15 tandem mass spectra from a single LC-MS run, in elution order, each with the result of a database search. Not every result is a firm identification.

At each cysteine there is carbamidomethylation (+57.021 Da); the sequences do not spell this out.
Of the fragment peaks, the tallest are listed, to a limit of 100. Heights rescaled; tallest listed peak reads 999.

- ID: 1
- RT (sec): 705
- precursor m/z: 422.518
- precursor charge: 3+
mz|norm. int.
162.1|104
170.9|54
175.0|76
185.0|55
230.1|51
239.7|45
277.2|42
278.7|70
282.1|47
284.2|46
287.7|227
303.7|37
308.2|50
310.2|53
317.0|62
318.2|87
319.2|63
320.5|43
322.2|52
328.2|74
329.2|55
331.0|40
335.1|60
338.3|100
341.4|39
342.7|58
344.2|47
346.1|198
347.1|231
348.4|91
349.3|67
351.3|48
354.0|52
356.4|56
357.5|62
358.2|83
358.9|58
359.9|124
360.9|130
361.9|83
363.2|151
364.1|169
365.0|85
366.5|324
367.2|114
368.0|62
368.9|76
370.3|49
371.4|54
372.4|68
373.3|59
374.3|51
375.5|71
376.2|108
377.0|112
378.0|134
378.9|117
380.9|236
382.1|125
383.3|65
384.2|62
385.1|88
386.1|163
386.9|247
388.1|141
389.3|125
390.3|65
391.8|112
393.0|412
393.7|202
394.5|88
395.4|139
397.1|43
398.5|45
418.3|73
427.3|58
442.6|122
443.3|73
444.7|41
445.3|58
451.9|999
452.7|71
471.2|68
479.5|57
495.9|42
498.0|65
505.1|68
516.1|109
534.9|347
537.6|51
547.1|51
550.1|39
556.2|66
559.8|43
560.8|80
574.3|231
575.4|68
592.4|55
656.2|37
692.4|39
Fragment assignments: nothing assigned
Peptide: unknown

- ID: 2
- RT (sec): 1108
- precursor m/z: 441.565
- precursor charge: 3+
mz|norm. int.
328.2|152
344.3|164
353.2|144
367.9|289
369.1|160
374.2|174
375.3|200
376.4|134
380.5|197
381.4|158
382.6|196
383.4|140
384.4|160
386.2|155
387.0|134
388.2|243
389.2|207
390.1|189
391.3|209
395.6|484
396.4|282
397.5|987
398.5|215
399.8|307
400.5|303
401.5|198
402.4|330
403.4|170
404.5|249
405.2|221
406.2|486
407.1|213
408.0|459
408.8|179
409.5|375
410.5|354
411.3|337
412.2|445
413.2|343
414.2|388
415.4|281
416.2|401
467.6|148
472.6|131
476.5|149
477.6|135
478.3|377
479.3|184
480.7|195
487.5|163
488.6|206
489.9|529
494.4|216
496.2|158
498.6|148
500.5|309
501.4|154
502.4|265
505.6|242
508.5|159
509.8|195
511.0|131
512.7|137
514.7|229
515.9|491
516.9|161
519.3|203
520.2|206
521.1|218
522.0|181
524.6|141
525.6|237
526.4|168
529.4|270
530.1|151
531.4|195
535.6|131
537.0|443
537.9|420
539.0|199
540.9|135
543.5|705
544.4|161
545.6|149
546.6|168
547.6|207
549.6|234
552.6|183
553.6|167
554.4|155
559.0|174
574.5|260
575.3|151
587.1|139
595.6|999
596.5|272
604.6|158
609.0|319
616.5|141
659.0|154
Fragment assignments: nothing assigned
Peptide: not identified

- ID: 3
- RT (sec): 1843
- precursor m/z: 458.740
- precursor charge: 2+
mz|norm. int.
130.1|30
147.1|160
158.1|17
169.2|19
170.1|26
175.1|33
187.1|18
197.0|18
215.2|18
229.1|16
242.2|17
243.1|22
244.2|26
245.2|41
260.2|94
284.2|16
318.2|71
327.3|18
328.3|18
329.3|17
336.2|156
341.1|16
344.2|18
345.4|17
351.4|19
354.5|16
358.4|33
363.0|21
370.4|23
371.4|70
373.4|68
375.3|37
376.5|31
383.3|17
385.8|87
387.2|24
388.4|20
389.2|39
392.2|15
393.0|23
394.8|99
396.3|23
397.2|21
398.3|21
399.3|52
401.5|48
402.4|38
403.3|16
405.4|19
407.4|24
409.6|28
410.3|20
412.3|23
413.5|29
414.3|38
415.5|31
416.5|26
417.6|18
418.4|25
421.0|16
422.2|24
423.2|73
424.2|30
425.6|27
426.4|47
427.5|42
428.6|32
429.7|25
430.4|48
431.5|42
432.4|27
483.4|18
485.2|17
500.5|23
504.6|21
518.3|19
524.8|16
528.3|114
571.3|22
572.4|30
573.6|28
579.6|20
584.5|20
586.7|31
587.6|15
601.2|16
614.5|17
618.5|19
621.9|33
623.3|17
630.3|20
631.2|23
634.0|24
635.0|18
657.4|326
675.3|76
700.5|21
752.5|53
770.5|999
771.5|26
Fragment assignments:
147.1  y1 +K
260.2  y2 +L
373.4  y3 +I
394.8  y7^2+
243.1  b2 +QN
657.4  b6
770.5  b7 +L
385.8  y7-H2O^2+
752.5  b7-H2O
Peptide: QNDDAILK
Confidence: 55%
Also possible: something unlisted (prob. 45%)

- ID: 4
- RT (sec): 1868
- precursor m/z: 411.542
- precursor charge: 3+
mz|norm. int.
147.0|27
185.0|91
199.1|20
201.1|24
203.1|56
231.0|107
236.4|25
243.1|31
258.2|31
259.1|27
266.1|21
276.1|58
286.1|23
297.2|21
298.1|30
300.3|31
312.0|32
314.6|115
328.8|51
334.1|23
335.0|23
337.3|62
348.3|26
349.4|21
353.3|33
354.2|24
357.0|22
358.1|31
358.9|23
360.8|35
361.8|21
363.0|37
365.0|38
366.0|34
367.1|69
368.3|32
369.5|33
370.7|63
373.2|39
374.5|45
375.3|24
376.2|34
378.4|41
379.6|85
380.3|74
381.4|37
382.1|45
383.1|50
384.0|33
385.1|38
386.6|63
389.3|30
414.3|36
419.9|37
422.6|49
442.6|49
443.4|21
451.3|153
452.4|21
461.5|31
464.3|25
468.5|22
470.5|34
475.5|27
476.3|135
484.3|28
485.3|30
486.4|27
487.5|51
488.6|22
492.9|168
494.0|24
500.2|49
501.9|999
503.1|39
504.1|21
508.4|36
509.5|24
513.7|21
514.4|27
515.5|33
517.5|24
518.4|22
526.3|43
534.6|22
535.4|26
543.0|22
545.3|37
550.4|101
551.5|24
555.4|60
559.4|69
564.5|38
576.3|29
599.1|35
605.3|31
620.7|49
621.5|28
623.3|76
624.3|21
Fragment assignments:
276.1  y2 +EK
451.3  y7^2+
501.9  y8^2+ +T
231.0  b2 +DD
492.9  y8-H2O^2+
550.4  y9-H2O^2+
Peptide: DDTERNLLEK
Confidence: 99%
Molecular formula: C50H85N15O21
Organism: Saccharomyces cerevisiae

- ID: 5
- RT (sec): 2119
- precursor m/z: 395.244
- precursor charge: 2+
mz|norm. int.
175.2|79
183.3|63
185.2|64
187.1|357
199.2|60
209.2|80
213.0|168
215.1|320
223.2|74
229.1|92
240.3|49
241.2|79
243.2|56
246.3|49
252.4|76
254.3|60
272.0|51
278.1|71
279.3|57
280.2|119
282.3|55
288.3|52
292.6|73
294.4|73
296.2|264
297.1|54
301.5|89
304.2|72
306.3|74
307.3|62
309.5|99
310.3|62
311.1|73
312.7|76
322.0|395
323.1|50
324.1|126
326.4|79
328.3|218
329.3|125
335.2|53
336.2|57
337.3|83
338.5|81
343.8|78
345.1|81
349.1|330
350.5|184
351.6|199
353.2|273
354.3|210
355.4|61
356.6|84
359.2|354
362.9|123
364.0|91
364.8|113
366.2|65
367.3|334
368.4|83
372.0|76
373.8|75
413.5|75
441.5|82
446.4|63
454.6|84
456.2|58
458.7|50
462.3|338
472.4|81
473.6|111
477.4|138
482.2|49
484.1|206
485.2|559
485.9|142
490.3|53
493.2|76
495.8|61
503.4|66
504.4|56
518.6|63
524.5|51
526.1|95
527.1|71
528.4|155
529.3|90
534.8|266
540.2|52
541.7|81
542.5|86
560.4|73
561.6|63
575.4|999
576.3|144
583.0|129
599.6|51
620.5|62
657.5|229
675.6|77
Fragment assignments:
175.2  y1 +R
349.1  y3 +SS
462.3  y4 +I
575.4  y5 +L
215.1  b2 +TL
328.3  b3 +L
528.4  b5 +IS
187.1  a2
576.3  y5 isotope
Peptide: TLLISSR
Confidence: 80%
Also possible: something unlisted (prob. 20%)

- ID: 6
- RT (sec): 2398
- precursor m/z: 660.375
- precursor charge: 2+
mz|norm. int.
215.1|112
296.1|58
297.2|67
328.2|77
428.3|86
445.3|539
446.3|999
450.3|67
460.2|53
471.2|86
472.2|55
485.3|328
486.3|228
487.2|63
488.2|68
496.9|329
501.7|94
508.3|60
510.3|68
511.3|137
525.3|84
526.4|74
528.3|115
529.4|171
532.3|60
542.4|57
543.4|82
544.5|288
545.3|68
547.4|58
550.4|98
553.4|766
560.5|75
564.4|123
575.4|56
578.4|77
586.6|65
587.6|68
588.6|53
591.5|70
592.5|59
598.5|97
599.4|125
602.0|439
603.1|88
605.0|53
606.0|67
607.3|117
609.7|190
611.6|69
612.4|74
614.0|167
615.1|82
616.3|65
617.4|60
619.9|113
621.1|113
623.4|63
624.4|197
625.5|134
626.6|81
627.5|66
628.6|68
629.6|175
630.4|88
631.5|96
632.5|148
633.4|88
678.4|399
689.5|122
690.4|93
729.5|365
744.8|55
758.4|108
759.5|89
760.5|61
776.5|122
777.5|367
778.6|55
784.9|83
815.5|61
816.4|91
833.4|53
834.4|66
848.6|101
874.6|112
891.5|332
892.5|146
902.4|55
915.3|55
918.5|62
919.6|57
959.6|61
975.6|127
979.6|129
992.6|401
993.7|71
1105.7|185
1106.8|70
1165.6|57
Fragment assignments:
450.3  y3 +FRK
564.4  y4 +N
678.4  y5 +N
777.5  y6 +V
891.5  y7 +N
446.3  y7^2+
992.6  y8 +T
496.9  y8^2+
1105.7  y9 +L
553.4  y9^2+
215.1  b2 +TL
328.2  b3 +L
543.4  b5 +TN
547.4  y4-NH3
525.3  b5-H2O
624.4  b6-H2O
778.6  y6 isotope
892.5  y7 isotope
993.7  y8 isotope
1106.8  y9 isotope
Peptide: TLLTNVNNFRK
Confidence: 99%
Molecular formula: C58H98N18O17
Organism: Saccharomyces cerevisiae

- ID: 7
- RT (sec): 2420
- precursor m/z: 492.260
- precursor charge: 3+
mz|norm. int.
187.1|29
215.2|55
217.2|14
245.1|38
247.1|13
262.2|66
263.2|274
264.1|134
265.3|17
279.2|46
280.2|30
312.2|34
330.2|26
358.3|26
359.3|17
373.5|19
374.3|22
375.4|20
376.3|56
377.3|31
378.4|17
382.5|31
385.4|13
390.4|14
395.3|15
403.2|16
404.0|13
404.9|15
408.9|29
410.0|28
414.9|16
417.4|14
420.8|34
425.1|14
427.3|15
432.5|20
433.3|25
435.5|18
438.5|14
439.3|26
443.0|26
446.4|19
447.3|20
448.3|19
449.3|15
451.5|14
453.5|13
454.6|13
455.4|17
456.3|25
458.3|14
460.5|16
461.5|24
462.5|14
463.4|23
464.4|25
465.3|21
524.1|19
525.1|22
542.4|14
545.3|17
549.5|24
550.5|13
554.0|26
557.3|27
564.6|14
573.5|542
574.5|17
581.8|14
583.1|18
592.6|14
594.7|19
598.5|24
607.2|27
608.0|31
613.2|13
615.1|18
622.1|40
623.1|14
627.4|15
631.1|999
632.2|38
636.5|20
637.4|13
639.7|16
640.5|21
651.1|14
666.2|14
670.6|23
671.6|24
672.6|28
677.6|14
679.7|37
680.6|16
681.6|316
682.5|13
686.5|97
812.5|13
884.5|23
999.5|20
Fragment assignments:
262.2  y2 +SR
525.1  y9^2+
573.5  y10^2+ +P
631.1  y11^2+ +D
681.6  y12^2+ +T
215.2  b2 +IT
330.2  b3 +D
245.1  y2-NH3
312.2  b3-H2O
187.1  a2
Peptide: ITDPIRSPAFDSR
Confidence: 99%
Molecular formula: C64H103N19O21
Organism: Saccharomyces cerevisiae

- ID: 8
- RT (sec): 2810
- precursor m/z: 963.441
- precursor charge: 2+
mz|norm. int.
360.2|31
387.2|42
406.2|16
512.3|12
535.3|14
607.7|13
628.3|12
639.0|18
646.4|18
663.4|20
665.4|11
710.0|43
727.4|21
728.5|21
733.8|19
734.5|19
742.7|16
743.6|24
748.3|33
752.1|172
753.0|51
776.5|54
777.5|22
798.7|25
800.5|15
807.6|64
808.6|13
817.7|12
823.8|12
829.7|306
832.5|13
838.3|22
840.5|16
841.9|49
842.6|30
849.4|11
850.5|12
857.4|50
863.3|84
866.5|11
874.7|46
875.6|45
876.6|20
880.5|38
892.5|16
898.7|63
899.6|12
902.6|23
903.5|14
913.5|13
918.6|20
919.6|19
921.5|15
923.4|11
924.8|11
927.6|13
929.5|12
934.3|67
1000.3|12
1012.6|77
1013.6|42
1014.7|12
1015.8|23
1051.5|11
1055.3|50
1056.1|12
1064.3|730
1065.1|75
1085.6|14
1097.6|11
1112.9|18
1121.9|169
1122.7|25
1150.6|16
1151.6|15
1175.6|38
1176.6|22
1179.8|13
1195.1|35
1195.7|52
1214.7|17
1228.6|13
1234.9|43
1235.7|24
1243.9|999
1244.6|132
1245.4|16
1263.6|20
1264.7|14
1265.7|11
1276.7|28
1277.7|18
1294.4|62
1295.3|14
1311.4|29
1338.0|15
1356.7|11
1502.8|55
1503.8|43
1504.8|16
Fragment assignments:
663.4  y5
776.5  y6 +I
1012.6  y8 +HV
1175.6  y9 +Y
1276.7  y10 +T
752.1  y12^2+ +PE
857.4  y7-H2O
777.5  y6 isotope
1013.6  y8 isotope
1176.6  y9 isotope
1277.7  y10 isotope
Peptide: MYEPETYHVIQEMQK
Confidence: 90%
Molecular formula: C85H128N20O27S2
Organism: Saccharomyces cerevisiae

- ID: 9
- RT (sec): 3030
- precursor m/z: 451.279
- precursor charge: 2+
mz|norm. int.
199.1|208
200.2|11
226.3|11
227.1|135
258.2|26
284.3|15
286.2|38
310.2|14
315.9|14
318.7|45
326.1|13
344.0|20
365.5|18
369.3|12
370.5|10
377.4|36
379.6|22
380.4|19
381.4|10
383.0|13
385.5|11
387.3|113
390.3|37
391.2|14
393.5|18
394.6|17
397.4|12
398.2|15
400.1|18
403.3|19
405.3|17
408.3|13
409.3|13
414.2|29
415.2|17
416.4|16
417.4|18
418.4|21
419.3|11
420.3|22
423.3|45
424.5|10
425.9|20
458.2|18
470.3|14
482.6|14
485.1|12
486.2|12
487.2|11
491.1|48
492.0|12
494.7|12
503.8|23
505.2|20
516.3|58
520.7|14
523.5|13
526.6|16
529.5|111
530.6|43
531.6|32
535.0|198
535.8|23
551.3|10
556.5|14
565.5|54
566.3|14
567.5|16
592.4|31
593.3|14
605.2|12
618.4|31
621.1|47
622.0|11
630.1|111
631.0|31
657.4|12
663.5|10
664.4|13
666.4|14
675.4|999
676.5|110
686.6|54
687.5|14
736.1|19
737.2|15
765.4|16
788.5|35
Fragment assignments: nothing assigned
Peptide: none found

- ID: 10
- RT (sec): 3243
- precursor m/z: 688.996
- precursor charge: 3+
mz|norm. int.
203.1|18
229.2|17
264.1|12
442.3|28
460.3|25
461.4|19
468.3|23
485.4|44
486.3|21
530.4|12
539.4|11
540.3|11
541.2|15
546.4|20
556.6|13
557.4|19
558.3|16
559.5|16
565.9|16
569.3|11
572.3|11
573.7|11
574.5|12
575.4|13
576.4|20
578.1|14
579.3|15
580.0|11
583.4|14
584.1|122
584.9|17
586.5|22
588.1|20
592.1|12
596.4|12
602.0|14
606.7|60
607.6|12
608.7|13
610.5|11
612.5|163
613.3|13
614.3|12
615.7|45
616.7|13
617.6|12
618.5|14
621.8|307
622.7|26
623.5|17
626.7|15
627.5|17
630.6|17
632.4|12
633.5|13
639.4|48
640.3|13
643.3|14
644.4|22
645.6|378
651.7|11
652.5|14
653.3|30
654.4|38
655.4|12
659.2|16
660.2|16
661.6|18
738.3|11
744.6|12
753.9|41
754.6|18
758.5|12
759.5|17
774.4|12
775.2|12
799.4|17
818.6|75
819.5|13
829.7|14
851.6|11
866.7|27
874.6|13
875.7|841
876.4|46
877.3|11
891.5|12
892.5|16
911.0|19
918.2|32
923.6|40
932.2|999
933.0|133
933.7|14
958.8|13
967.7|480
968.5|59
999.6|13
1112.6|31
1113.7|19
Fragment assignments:
753.9  b13^2+
875.7  b15^2+ +EN
584.1  b15^3+
967.7  b17^2+ +IA
645.6  b17^3+
621.8  y16^3+ or b16^3+
932.2  y16^2+ or b16^2+
Peptide: SDDAKVEEAREEFENIAL
Confidence: 95%
Molecular formula: C87H137N23O35
Organism: Saccharomyces cerevisiae

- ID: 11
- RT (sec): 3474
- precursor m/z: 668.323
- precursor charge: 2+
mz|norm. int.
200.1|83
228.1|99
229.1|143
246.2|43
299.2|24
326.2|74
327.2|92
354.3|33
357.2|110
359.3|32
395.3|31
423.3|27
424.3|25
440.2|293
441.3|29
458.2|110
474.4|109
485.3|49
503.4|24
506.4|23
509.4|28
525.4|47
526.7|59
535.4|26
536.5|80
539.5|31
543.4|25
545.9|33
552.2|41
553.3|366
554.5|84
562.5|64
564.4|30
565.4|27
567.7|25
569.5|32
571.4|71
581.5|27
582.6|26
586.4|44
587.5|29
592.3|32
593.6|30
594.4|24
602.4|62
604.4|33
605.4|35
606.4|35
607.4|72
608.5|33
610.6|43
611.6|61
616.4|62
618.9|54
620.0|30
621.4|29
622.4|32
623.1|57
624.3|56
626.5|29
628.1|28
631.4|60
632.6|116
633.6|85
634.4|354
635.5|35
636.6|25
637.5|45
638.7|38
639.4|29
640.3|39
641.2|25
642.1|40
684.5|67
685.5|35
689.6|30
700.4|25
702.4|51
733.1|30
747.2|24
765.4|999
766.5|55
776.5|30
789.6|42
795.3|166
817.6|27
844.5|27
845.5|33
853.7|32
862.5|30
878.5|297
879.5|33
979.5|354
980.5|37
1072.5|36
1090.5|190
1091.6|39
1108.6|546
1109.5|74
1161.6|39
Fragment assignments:
246.2  y2 +AR
359.3  y3 +I
474.4  y4 +D
634.4  y5 +C
765.4  y6 +M
878.5  y7 +I
979.5  y8 +T
1108.6  y9 +E
228.1  b2 +NI
357.2  b3 +E
458.2  b4 +T
571.4  b5 +I
702.4  b6 +M
862.5  b7 +C
1090.5  b9 +DI
1161.6  b10 +A
229.1  y2-NH3
616.4  y5-H2O
440.2  b4-H2O
553.3  b5-H2O
844.5  b7-H2O
1072.5  b9-H2O
200.1  a2
554.5  b5-H2O isotope
635.5  y5 isotope
766.5  y6 isotope
879.5  y7 isotope
980.5  y8 isotope
1109.5  y9 isotope
Peptide: NIETIMCDIAR
Confidence: 99%
Molecular formula: C54H94N16O19S2
Organism: Saccharomyces cerevisiae

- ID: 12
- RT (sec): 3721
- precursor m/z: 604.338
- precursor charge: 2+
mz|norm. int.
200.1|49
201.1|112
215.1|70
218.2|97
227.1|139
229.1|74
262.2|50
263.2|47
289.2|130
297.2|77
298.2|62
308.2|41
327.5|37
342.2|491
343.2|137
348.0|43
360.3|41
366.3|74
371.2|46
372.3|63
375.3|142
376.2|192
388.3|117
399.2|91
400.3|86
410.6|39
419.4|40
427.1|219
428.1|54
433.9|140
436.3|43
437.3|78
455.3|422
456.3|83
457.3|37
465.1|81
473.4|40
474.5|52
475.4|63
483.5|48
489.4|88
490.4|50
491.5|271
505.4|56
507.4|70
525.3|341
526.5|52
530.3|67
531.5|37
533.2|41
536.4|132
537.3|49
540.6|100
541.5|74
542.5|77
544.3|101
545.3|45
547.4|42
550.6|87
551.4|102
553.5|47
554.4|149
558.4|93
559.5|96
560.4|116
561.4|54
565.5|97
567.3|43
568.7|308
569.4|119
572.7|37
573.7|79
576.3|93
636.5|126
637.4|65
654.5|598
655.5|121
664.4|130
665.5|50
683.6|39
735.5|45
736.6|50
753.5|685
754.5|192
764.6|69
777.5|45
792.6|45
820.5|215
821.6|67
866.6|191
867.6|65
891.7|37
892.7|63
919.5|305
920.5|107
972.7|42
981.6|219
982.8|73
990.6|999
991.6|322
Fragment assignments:
554.4  y4
753.5  y6 +KA
866.6  y7 +L
433.9  y7^2+
229.1  b2 +ID
342.2  b3 +L
455.3  b4 +L
654.5  b6 +KA
536.4  y4-H2O
735.5  y6-H2O
437.3  b4-H2O
565.5  b5-H2O
636.5  b6-H2O
201.1  a2
456.3  b4 isotope
655.5  b6 isotope
754.5  y6 isotope
867.6  y7 isotope
Peptide: IDLLKADYTR
Confidence: 90%
Molecular formula: C54H90N14O17
Organism: Saccharomyces cerevisiae

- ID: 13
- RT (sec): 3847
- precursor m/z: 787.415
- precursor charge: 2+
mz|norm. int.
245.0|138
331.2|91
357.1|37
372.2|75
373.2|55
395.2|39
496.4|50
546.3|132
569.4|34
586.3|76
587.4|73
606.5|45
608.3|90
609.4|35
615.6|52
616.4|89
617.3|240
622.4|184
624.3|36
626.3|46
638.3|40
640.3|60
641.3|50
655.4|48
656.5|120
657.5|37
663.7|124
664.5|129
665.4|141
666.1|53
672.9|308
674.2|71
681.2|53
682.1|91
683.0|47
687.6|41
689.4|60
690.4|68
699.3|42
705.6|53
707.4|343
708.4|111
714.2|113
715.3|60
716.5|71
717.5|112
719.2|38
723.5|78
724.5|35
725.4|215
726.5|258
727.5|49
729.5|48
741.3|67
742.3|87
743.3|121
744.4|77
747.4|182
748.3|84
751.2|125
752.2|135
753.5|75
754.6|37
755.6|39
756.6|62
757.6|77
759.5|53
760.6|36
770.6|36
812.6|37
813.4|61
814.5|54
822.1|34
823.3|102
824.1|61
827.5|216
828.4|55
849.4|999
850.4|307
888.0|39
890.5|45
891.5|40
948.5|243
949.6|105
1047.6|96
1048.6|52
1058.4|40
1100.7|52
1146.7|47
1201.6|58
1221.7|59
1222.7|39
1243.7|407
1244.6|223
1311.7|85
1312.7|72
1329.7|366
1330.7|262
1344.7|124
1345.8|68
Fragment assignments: nothing assigned
Peptide: no confident match

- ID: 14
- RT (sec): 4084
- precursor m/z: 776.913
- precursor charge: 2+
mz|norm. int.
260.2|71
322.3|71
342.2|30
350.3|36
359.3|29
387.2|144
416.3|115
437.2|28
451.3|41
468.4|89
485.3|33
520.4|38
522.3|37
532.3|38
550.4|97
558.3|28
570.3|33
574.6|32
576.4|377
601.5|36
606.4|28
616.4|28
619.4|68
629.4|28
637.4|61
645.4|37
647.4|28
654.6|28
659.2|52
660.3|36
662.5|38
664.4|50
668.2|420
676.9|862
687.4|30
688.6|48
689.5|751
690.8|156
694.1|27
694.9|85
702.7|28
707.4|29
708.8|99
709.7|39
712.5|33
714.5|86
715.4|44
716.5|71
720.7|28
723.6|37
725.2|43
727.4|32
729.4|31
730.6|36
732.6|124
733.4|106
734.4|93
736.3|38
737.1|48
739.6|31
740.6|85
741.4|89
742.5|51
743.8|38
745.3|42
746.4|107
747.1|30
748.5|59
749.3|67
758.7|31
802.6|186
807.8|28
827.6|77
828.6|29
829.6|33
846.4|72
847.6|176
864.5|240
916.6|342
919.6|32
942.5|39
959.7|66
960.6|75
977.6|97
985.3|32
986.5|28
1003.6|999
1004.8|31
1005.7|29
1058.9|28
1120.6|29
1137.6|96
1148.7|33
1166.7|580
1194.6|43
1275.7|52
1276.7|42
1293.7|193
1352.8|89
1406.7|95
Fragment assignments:
260.2  y2 +LK
416.3  y4 +GV
576.4  y5 +C
689.5  y6 +L
802.6  y7 +I
916.6  y8 +N
1003.6  y9 +S
1166.7  y10 +Y
1352.8  y11 +W
676.9  y11^2+
387.2  b3 +SLW
550.4  b4 +Y
637.4  b5 +S
864.5  b7 +NI
977.6  b8 +L
1137.6  b9 +C
1194.6  b10 +G
1293.7  b11 +V
1406.7  b12 +L
1148.7  y10-H2O
668.2  y11-H2O^2+
532.3  b4-H2O
619.4  b5-H2O
846.4  b7-H2O
960.6  b8-NH3
1120.6  b9-NH3
1275.7  b11-H2O
522.3  a4
1004.8  y9 isotope
Peptide: SLWYSNILCGVLK
Confidence: 99%
Molecular formula: C72H113N17O19S
Organism: Saccharomyces cerevisiae

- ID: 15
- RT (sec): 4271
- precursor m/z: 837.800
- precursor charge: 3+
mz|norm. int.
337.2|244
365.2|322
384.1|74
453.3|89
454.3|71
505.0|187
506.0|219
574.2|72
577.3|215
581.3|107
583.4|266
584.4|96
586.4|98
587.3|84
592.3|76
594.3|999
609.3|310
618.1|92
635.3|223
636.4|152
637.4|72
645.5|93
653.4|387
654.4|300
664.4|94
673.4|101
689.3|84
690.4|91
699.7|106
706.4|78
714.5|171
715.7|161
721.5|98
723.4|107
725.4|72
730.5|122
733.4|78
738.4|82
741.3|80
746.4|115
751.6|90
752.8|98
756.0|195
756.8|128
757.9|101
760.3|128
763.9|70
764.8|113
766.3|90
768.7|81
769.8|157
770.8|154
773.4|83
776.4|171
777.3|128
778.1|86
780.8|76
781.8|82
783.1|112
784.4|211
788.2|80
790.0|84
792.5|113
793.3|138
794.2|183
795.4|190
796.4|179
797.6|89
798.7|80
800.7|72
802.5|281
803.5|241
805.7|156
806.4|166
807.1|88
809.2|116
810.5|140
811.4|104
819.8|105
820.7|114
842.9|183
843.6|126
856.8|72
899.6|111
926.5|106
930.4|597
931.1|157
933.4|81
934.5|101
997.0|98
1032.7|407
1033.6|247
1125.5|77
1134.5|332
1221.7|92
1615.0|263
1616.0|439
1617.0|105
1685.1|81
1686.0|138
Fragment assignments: nothing assigned
Peptide: no reliable match

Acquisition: Source species: Saccharomyces cerevisiae. Cryogenic lysis, DSSO crosslinking, GFP-Trap pull-down with stringent urea washes, on-bead reduction, alkylation and trypsin digestion, desalting; nanoLC C18 reversed-phase on LTQ-Orbitrap Velos Pro, positive mode, DDA top-20 CID. The sample: material: cells; treatment: DSSO crosslinking 2.5 mM; extract: GFP-Trap pull-down. Proteins were digested with trypsin. Precursors were fragmented using CID; instrument: LTQ Orbitrap Velos. Fragments were measured at unit resolution, so match them within 0.5 m/z.